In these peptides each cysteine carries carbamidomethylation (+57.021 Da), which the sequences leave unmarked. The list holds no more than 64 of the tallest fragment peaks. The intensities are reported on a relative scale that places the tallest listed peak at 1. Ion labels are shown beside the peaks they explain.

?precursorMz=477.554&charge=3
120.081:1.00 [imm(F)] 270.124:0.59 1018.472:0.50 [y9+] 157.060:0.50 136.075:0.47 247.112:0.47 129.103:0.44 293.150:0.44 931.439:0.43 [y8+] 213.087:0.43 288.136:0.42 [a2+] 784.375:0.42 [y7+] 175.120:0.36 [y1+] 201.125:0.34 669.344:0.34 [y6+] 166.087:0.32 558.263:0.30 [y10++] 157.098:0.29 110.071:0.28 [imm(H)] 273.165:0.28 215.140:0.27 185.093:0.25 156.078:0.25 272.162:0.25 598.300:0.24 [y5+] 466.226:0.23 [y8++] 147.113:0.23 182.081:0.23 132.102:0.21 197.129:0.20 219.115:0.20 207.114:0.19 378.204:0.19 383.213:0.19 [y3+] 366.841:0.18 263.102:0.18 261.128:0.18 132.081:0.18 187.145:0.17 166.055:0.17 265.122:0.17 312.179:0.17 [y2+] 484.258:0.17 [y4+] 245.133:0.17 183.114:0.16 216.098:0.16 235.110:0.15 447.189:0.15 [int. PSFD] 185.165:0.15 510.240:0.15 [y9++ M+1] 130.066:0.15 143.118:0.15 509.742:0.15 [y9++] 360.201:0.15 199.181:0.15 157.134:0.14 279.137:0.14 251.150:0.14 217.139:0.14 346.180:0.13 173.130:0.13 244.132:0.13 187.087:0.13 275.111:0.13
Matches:
1. EWPSFDANTAHR (99%)
Molecular formula: C63H87N19O20; Monoisotopic mass: 1429.6375 Da; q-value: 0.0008; From protein: Uncharacterized protein si:ch211-14a17.10 isoform X1 (si:ch211-14a17.10, A0AC58HQF3); Stretches of unproven order: E1-W2

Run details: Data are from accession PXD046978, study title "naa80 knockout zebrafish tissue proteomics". Species of origin: Danio rerio. Recorded for this sample: material: gut; genotype: wild type. Cleaved with trypsin. Instrument and fragmentation method: Orbitrap Exploris 480, HCD.